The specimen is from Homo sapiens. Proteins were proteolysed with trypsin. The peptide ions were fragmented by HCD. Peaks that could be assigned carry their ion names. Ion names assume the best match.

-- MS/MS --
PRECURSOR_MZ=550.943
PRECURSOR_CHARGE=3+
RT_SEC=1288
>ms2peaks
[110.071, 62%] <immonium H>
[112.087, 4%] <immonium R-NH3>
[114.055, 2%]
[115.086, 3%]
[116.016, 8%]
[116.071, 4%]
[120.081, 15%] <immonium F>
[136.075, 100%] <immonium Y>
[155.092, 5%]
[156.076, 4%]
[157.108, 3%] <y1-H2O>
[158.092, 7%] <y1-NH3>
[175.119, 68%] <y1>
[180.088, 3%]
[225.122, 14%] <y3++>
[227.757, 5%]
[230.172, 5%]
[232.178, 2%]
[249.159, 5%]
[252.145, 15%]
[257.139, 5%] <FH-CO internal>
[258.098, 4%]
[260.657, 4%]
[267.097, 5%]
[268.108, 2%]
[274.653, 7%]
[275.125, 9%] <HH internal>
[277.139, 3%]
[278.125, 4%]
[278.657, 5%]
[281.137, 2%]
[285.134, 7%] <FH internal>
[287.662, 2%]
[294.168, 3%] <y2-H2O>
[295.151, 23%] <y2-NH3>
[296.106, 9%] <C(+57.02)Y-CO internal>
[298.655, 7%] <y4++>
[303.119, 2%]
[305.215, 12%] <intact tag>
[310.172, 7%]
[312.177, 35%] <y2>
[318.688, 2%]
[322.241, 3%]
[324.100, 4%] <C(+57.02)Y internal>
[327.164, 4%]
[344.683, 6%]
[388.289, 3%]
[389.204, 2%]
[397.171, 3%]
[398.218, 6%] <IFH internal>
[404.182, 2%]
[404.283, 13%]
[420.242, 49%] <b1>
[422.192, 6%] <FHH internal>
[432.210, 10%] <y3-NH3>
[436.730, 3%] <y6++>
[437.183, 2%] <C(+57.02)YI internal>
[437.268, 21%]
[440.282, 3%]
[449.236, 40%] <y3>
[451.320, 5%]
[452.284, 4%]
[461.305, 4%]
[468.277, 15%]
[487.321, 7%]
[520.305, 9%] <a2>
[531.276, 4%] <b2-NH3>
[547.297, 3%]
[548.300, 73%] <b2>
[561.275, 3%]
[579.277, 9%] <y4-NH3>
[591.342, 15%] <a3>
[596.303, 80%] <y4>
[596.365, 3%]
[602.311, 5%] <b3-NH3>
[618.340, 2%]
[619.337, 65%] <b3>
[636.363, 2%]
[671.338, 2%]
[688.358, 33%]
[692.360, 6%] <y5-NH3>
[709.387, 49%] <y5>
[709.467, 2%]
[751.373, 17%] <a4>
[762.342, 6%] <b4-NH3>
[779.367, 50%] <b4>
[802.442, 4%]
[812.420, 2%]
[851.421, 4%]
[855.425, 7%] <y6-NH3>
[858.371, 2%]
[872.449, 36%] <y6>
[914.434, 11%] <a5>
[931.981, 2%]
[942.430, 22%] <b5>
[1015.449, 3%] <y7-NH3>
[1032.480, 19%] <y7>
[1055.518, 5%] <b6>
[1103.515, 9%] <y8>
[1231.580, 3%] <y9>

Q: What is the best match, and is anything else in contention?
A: {"(+304.21)-DQAC(+57.02)YIFHHR": "99%"}